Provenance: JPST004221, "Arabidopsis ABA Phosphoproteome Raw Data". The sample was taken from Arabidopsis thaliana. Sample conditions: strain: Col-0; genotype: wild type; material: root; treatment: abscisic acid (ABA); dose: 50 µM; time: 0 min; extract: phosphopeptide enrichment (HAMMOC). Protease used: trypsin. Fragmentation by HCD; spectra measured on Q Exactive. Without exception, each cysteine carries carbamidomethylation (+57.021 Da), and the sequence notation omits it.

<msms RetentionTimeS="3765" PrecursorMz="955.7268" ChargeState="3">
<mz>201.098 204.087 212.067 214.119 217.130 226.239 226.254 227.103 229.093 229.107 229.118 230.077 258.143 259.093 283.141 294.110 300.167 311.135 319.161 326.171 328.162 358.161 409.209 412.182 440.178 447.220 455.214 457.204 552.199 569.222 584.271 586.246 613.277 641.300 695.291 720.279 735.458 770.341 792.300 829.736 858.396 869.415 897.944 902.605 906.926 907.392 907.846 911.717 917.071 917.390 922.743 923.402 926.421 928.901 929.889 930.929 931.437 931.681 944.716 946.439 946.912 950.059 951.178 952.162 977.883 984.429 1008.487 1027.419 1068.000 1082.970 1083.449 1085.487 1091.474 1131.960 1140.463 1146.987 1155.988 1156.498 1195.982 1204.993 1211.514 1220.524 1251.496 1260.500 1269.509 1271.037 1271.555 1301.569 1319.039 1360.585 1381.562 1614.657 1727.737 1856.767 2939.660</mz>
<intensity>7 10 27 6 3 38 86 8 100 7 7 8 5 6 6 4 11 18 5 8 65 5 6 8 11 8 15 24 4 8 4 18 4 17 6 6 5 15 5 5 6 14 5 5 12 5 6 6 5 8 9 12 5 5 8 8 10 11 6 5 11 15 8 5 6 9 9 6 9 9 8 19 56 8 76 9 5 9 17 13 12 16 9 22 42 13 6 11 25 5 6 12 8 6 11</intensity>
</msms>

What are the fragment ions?
201.098 a(2), 212.067 b(2)-NH3, 214.119 internal NV, 227.103 internal EP, 229.093 b(2), 229.118 internal VE, 259.093 internal EE, 300.167 a(3), 311.135 b(3)-NH3, 319.161 y(3), 326.171 internal PEV, 328.162 b(3), 358.161 internal VEE, 440.178 b(4)-NH3, 447.220 y(4), 455.214 internal VEEP, 457.204 b(4), 569.222 b(5)-NH3, 586.246 b(5), 641.300 y(6), 770.341 y(7), 792.300 y(14)^2+, 869.415 y(8), 928.901 y(17)-H3PO4^2+, 977.883 y(17)^2+, 1027.419 y(18)^2+, 1085.487 y(10), 1091.474 y(20)-H3PO4^2+, 1131.960 y(20)-NH3^2+, 1140.463 y(20)^2+, 1155.988 y(21)-H3PO4^2+, 1156.498 y(21)-H3PO4^2+ 13C, 1195.982 y(21)-H2O^2+, 1204.993 y(21)^2+, 1220.524 y(22)-H3PO4^2+, 1260.500 y(22)-H2O^2+, 1269.509 y(22)^2+, 1301.569 y(12), 1319.039 y(23)^2+, 1614.657 y(15)-H3PO4, 1727.737 y(16)-H3PO4, 1856.767 y(17)-H3PO4

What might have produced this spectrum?
NNVEEPEVEIES[+79.9663]DSETDVEGHQGDK
Posterior probability: 0.90
Lower-ranked matches: NNVEEPEVEIESDS[+79.9663]ETDVEGHQGDK - 0.10

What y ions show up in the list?
y3, y4, y6, y7, y8, y10, y12, y14, y17, y18, y20, y21, y22 and y23.

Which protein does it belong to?
F9H16.4 protein (F9H16.4, Q9SYP0), residues 188 to 212; it is shared, with other genes numbering 5.

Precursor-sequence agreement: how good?
Expected m/z 955.7242; deviation +2.7 ppm.

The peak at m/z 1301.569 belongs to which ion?
m/z 1301.569 represents y(12), namely the last 12 residues (SETDVEGHQGDK), charge 1+.